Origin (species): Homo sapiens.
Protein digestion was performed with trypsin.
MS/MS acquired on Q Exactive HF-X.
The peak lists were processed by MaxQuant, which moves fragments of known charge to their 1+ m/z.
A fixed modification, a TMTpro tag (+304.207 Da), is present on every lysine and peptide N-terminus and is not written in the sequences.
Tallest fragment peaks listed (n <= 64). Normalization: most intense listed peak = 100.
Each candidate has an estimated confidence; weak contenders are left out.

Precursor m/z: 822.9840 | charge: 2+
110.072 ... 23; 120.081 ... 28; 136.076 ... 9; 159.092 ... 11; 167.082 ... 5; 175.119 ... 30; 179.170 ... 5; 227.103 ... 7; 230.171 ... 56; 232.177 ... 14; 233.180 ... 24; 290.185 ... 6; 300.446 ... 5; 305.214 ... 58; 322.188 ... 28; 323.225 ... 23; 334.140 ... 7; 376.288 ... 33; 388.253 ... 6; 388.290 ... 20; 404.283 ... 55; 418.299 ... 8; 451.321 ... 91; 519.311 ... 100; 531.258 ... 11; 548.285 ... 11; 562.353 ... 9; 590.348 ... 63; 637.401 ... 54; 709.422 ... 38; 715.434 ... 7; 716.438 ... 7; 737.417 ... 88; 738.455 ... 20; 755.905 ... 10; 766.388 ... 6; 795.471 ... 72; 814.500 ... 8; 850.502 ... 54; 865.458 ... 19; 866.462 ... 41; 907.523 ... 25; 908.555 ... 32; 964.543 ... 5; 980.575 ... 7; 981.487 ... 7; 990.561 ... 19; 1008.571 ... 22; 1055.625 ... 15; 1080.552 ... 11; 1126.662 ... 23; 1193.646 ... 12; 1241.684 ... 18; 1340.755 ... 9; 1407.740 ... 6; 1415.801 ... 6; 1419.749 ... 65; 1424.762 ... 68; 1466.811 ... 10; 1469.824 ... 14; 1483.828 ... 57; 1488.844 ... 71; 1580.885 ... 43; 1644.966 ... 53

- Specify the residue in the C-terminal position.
  K, lysine.

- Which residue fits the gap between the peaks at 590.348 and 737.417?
  The gap comes to 147.069. The residue that fits is phenylalanine (F), residue mass 147.068.

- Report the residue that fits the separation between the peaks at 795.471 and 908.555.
  The gap amounts to 113.084; the matching residue is leucine or isoleucine (L/I) at residue mass 113.084.

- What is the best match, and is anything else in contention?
  VDAFLGTWK (99%)

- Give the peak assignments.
  120.081 immonium F; 159.092 immonium W; 305.214 cleaved tag; 334.140 internal DAF; 376.288 a1; 404.283 b1; 451.321 y1; 519.311 b2; 562.353 a3; 590.348 b3; 637.401 y2; 709.422 a4; 737.417 b4; 738.455 y3; 795.471 y4; 850.502 b5; 907.523 b6; 908.555 y5; 980.575 a7; 990.561 b7-18; 1008.571 b7; 1055.625 y6; 1126.662 y7; 1241.684 y8; 1644.966 p

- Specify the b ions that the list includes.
  b1, b2, b3, b4, b5, b6 and b7.

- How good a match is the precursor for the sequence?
  +0.1 ppm, based on a calculated m/z of 822.9839.